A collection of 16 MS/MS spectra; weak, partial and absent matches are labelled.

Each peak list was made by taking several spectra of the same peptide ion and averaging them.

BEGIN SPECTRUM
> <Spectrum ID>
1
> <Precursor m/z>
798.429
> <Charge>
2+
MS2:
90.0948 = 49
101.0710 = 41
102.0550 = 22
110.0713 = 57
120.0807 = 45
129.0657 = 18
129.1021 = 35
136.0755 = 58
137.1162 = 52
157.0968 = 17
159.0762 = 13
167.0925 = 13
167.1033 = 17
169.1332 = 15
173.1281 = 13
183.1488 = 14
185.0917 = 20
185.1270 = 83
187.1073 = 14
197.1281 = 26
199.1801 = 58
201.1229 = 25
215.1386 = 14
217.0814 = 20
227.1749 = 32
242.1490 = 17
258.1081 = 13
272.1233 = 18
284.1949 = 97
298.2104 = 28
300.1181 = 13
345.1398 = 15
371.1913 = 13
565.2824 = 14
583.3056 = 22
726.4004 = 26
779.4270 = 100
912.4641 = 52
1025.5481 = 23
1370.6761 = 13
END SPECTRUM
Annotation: {"185.1270": "y1", "298.2104": "y2", "726.4004": "y6", "912.4641": "y8", "1025.5481": "y9", "227.1749": "b2", "199.1801": "a2", "345.1398": "internal SEQ", "371.1913": "internal EQL", "101.0710": "imm. Q", "102.0550": "imm. E"}
Sequence: LLSEQLGEGEIELR[+10.0083]
Estimated confidence: 90%

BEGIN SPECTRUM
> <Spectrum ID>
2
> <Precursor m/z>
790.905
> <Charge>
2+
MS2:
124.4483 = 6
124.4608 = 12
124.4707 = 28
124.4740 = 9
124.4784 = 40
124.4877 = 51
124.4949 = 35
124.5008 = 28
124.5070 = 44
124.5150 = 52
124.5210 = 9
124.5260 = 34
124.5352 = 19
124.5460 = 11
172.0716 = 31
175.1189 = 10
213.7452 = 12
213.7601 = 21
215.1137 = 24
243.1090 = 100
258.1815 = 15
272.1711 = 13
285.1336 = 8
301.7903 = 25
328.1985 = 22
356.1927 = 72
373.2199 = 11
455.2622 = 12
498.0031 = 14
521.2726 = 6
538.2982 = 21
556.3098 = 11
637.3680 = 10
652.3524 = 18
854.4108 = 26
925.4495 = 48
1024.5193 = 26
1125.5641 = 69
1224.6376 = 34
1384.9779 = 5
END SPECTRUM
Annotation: {"175.1189": "y1", "272.1711": "y2", "373.2199": "y3", "652.3524": "y6", "854.4108": "y8", "925.4495": "y9", "1024.5193": "y10", "1125.5641": "y11", "1224.6376": "y12", "356.1927": "y3-NH3"}
Sequence: [+58.0055]-GGAIVTVASDAAHTPR
Estimated confidence: 99%

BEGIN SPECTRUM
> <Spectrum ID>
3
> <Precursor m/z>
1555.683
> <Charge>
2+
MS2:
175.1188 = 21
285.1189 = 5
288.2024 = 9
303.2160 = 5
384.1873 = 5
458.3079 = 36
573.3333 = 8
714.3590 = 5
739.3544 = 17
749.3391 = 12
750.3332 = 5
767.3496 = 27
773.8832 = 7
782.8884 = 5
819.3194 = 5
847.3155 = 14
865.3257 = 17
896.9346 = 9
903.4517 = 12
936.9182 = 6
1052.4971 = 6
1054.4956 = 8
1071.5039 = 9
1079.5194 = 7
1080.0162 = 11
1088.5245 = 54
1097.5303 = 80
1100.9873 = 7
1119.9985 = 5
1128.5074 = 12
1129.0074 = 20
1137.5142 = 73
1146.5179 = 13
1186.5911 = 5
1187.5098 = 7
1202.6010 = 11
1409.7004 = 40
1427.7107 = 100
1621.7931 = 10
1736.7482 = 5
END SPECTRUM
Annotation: {"175.1188": "y1", "288.2024": "y2", "458.3079": "y4", "573.3333": "y5", "903.4517": "y8", "1202.6010": "y11", "1427.7107": "y13", "714.3590": "y13 2+", "782.8884": "y14 2+", "1621.7931": "y15", "1071.5039": "y10-H2O", "1409.7004": "y13-H2O", "773.8832": "y14-H2O 2+", "1187.5098": "y21-H3PO4 2+"}
Sequence: KAWPGVWT[+79.9663]NS[+79.9663]VCGHPQLGESNEDAVIR
Estimated confidence: 90%

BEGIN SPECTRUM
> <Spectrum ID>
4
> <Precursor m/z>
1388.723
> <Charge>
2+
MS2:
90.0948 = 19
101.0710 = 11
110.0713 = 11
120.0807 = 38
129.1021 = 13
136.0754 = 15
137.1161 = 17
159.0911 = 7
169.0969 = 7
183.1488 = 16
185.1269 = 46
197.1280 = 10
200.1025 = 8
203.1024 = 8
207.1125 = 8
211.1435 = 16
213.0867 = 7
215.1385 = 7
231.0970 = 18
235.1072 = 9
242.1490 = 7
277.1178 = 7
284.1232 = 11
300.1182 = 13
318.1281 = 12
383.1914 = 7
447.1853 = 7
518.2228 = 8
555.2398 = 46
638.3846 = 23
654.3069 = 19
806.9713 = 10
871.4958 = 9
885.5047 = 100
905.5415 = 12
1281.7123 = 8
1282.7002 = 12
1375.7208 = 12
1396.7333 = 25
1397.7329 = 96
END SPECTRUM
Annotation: {"185.1269": "y1", "638.3846": "y6", "231.0970": "b2", "318.1281": "b3", "213.0867": "b2-H2O", "300.1182": "b3-H2O", "447.1853": "b4-H2O", "518.2228": "b5-H2O", "203.1024": "a2", "101.0710": "imm. Q", "120.0807": "imm. F"}
Sequence: TESFAQLFEESLKEIETRPGSIVR[+10.0083]
Estimated confidence: 60%

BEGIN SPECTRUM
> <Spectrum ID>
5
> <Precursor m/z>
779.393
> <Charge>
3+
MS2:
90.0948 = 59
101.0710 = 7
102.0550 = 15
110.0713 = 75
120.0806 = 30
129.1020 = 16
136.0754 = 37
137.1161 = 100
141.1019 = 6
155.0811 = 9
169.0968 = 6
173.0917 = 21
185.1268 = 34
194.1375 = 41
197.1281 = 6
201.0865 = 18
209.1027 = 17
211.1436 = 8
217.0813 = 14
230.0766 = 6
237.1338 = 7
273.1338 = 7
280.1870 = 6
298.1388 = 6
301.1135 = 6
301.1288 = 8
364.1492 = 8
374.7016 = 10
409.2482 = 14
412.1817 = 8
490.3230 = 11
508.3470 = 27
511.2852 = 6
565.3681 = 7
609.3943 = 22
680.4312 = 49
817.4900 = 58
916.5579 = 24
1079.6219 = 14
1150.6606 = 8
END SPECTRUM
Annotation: {"185.1268": "y1", "508.3470": "y4", "609.3943": "y5", "680.4312": "y6", "817.4900": "y7", "409.2482": "y7 2+", "916.5579": "y8", "1079.6219": "y9", "1150.6606": "y10", "201.0865": "b2", "173.0917": "a2", "194.1375": "internal GK[+8.0142]", "209.1027": "internal HA", "211.1436": "internal PL", "217.0813": "internal SE", "230.0766": "internal ND", "237.1338": "internal VH", "301.1135": "internal NDA", "364.1492": "internal SEF", "102.0550": "imm. E", "110.0713": "imm. H", "120.0806": "imm. F", "136.0754": "imm. Y"}
Sequence: AEGK[+8.0142]SEFAENDAYVHATPLIR[+10.0083]
Estimated confidence: 90%

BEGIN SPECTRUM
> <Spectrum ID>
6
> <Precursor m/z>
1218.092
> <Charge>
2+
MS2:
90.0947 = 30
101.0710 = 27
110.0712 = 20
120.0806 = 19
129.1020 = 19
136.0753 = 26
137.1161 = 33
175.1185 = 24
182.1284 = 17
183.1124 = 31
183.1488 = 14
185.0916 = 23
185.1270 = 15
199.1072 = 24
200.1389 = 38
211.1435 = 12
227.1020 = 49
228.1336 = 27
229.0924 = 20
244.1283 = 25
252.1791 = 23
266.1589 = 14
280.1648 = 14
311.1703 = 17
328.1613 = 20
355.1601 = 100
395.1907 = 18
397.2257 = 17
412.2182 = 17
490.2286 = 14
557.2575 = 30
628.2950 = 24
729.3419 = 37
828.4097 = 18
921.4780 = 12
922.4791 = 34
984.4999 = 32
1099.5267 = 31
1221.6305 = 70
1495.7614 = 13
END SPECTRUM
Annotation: {"228.1336": "b2", "311.1703": "b3-H2O", "412.2182": "b4-H2O", "101.0710": "a1", "200.1389": "a2", "136.0753": "imm. Y"}
Sequence: QVTTPEQYPLSVN[+0.9840]GVVTAC[+57.0215]NQK[+0.9840]
Estimated confidence: 40%
Close rivals: QVTTPEQYPLSVNGVVTAC[+57.0215]N[+0.9840]QK[+0.9840], 5%; QVTTPEQ[+0.9840]YPLSVNGVVTAC[+57.0215]NQK[+0.9840], 5%; QVTTPEQYPLSVNGVVTAC[+57.0215]NQ[+0.9840]K[+0.9840], 5%

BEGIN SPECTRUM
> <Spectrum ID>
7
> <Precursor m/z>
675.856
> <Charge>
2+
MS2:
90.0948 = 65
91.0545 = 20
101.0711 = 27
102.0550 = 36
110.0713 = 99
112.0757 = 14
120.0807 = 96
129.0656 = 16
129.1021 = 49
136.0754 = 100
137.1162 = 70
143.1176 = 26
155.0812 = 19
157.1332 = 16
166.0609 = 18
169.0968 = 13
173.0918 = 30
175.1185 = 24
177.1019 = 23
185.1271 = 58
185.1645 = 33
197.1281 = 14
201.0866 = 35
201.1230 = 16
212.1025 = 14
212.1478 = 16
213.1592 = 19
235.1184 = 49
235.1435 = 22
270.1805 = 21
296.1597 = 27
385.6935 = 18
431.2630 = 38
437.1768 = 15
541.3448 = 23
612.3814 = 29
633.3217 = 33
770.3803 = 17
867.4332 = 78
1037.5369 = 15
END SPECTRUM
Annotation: {"185.1271": "y1", "431.2630": "y3", "633.3217": "y5", "770.3803": "y6", "385.6935": "y6 2+", "867.4332": "y7", "1037.5369": "y9", "201.0866": "b2", "296.1597": "b3-H2O", "102.0550": "a1", "173.0918": "a2", "235.1184": "internal PH", "437.1768": "internal PHSD", "110.0713": "imm. H", "120.0807": "imm. F"}
Sequence: EALGLPHSDVFR[+10.0083]
Estimated confidence: 99%

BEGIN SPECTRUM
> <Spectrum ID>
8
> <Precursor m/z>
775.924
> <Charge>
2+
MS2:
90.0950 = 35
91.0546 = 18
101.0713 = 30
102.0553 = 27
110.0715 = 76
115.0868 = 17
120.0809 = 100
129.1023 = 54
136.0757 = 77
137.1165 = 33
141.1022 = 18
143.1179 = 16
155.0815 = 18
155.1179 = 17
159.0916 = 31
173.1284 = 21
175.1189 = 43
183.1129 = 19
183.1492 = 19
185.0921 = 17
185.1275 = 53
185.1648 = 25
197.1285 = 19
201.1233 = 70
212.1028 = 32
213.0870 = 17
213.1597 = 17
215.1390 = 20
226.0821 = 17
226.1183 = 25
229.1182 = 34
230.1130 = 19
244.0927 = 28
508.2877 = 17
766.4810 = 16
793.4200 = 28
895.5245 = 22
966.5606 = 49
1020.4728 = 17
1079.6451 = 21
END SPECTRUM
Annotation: {"185.1275": "y1", "766.4810": "y6", "895.5245": "y7", "966.5606": "y8", "1079.6451": "y9", "229.1182": "b2", "201.1233": "a2", "101.0713": "imm. Q", "102.0553": "imm. E"}
Sequence: DLNELAEQNLILR[+10.0083]
Estimated confidence: 99%

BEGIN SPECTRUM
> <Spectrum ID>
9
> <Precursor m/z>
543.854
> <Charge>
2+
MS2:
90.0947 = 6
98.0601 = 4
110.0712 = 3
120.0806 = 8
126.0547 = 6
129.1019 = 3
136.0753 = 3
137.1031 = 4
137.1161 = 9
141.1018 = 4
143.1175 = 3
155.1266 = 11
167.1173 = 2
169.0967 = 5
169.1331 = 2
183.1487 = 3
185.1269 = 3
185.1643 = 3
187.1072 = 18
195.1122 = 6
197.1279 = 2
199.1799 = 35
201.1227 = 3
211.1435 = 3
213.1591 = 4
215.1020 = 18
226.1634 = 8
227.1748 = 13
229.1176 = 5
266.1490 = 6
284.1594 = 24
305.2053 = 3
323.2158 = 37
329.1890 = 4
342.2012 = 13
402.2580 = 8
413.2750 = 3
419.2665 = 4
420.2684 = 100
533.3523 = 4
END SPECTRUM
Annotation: {"155.1266": "y1", "226.1634": "y2", "323.2158": "y3", "420.2684": "y4", "533.3523": "y5", "227.1748": "b2", "342.2012": "b3", "137.1161": "y1-H2O", "305.2053": "y3-H2O", "402.2580": "y4-H2O", "199.1799": "a2", "141.1018": "internal PA-CO", "167.1173": "internal PP-CO", "169.0967": "internal PA", "183.1487": "internal IP-CO", "185.1643": "internal VL-CO", "187.1072": "internal DV-CO", "195.1122": "internal PP", "201.1227": "internal LD-CO", "211.1435": "internal IP", "213.1591": "internal VL", "215.1020": "internal DV", "229.1176": "internal LD", "266.1490": "internal PPA"}
Sequence: ILDVLIPPAK[+8.0142]
Estimated confidence: 99%

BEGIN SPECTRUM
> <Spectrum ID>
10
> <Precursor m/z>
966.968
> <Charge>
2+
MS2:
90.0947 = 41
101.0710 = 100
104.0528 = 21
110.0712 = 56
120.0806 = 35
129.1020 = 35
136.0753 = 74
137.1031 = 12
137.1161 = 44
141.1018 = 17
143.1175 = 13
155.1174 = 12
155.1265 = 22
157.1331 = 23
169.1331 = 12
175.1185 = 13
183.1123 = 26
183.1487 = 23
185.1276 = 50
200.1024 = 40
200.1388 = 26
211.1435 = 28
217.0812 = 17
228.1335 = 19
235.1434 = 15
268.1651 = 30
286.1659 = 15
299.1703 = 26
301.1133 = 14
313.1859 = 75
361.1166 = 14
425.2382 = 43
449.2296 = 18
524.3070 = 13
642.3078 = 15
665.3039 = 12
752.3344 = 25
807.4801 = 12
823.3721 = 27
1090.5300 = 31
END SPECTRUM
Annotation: {"155.1265": "y1", "286.1659": "y2", "449.2296": "y3", "665.3039": "y5", "752.3344": "y6", "823.3721": "y7", "1090.5300": "y10", "185.1276": "b2", "313.1859": "b3", "137.1161": "y1-H2O", "157.1331": "a2", "268.1651": "internal PAV", "299.1703": "internal AQV", "301.1133": "internal NDA", "361.1166": "internal MND", "101.0710": "imm. Q", "104.0528": "imm. M", "136.0753": "imm. Y"}
Sequence: IAQVMNDAPAVASTDYMK[+8.0142]
Estimated confidence: 99%

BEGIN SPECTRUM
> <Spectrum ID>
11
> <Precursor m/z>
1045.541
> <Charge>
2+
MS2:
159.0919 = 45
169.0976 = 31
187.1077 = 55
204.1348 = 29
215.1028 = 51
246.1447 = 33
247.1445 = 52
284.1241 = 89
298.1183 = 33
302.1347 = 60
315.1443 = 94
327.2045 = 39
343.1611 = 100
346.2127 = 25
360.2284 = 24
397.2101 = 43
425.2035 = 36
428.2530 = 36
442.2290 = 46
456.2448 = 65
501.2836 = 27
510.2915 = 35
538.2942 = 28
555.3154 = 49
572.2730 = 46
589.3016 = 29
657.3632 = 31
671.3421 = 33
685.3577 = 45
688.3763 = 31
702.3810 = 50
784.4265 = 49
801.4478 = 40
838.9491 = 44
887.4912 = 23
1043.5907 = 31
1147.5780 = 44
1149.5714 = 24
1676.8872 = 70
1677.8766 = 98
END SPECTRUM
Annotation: {"1147.5780": "y11", "1676.8872": "y16", "838.9491": "y16 2+", "315.1443": "b2", "887.4912": "y8-NH3", "298.1183": "b2-NH3", "159.0919": "imm. W", "1677.8766": "y16 isotope"}
Sequence: WQVPAFTLGGEATDIVVMR
Estimated confidence: 60%

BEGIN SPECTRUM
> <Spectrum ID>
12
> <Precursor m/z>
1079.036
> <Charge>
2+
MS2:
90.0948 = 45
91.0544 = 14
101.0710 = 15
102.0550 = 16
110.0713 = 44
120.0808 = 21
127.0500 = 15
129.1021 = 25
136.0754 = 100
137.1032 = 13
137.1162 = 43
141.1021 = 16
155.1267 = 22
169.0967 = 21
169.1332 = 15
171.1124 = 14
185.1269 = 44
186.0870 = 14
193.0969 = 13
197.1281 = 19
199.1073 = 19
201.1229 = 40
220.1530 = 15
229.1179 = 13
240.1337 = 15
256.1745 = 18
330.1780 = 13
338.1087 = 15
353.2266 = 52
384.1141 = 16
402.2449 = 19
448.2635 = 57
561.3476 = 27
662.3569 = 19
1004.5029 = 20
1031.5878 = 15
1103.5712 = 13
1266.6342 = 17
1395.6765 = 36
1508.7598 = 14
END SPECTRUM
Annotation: {"229.1179": "b2", "201.1229": "a2", "101.0710": "imm. Q", "102.0550": "imm. E", "136.0754": "imm. Y"}
Sequence: DLM[+57.0215]K[+57.0215]IEYVYQSAEQLR[+57.0215]
Estimated confidence: 35%
Close rivals: DLM[+57.0215]KIEYVYQSAE[+57.0215]QLR[+57.0215], 5%; DLM[+57.0215]KIE[+57.0215]YVYQSAEQLR[+57.0215], 5%

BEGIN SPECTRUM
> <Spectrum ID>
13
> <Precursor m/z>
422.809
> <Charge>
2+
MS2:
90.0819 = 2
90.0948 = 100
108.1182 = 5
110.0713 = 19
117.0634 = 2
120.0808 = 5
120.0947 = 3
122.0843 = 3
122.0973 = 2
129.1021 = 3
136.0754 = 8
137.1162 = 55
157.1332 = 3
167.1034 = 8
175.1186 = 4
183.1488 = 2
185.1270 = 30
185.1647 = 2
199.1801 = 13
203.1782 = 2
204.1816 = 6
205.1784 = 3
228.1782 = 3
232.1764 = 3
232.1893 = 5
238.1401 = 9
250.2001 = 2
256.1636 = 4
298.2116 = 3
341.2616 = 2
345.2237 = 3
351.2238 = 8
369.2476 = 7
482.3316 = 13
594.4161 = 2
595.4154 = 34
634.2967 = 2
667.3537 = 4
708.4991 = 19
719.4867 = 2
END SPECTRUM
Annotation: {"185.1270": "y1", "256.1636": "y2", "369.2476": "y3", "482.3316": "y4", "595.4154": "y5", "298.2116": "y5 2+", "708.4991": "y6", "250.2001": "b2", "232.1893": "b2-H2O"}
Sequence: K[+8.0142]LLILAR[+10.0083]
Estimated confidence: 99%

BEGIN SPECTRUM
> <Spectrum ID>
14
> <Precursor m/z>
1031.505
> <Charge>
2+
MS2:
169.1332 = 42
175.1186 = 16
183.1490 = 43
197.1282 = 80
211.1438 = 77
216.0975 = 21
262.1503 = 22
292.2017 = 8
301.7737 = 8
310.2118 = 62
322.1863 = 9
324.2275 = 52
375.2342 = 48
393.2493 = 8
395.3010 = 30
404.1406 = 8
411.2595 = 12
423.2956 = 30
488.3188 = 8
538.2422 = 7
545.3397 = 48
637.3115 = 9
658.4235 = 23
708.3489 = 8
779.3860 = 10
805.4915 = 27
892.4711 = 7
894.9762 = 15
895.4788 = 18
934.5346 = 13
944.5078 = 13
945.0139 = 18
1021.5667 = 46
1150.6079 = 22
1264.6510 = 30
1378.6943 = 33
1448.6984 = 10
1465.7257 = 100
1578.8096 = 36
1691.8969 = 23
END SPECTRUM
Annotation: {"175.1186": "y1", "262.1503": "y2", "375.2342": "y3", "488.3188": "y4", "545.3397": "y5", "658.4235": "y6", "805.4915": "y7", "934.5346": "y8", "197.1282": "b2", "310.2118": "b3", "423.2956": "b4", "292.2017": "b3-H2O", "169.1332": "a2", "395.3010": "a4", "183.1490": "internal PL-CO", "211.1438": "internal PL", "324.2275": "internal PLL"}
Sequence: VPLLS[+79.9663]NKES[+79.9663]EFLGILSR
Estimated confidence: 99%

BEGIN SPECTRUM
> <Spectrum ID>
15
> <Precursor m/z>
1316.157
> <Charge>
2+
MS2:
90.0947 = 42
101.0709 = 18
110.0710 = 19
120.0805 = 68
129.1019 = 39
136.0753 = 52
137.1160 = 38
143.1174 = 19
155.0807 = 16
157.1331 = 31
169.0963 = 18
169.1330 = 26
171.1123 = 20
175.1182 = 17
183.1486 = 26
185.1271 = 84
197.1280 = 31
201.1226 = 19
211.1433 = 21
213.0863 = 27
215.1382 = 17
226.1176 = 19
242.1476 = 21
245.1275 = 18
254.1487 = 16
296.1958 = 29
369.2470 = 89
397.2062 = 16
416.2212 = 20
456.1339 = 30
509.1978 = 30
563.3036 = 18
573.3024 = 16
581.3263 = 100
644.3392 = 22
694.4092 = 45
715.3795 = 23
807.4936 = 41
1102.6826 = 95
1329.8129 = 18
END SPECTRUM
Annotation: {"369.2470": "y3", "581.3263": "y5", "694.4092": "y6", "807.4936": "y7", "1102.6826": "y10", "1329.8129": "y12", "185.1271": "b2", "157.1331": "a2", "169.1330": "internal PV-CO", "183.1486": "internal LP-CO", "197.1280": "internal PV", "211.1433": "internal LP", "213.0863": "internal PD", "296.1958": "internal PVV", "397.2062": "internal PDLA", "120.0805": "imm. F", "136.0753": "imm. Y"}
Sequence: ALEDMGFYC[+58.0055]VDNLPVVLLPDLAR[+10.0083]
Estimated confidence: 90%

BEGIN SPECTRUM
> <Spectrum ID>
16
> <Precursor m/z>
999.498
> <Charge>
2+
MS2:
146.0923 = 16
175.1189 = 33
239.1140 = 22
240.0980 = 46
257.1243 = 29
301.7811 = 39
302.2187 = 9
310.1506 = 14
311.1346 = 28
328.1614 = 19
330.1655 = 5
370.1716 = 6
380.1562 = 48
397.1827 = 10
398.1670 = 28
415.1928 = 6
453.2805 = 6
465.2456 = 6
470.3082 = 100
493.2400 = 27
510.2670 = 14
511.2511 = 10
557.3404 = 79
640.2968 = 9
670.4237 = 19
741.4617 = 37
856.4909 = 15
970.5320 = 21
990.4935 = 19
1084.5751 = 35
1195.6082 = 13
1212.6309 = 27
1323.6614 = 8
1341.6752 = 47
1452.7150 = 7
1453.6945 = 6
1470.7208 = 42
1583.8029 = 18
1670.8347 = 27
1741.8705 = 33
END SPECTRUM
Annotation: {"175.1189": "y1", "302.2187": "y2", "470.3082": "y4", "557.3404": "y5", "670.4237": "y6", "741.4617": "y7", "856.4909": "y8", "970.5320": "y9", "1084.5751": "y10", "1212.6309": "y11", "1341.6752": "y12", "1470.7208": "y13", "1583.8029": "y14", "1670.8347": "y15", "1741.8705": "y16", "257.1243": "b2", "328.1614": "b3", "415.1928": "b4", "453.2805": "y4-NH3", "1195.6082": "y11-NH3", "1323.6614": "y12-H2O", "1452.7150": "y13-H2O", "1453.6945": "y13-NH3", "239.1140": "b2-H2O", "240.0980": "b2-NH3", "310.1506": "b3-H2O", "311.1346": "b3-NH3", "397.1827": "b4-H2O", "398.1670": "b4-NH3", "510.2670": "b5-H2O", "511.2511": "b5-NH3", "640.2968": "b6-NH3", "990.4935": "precursor-H2O 2+", "330.1655": "internal SLE"}
Sequence: QQASLEEQNNDALSPAI[+14.0157]R
Estimated confidence: 99%

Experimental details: Taxon: Escherichia coli. The technique used to fragment the peptides was HCD.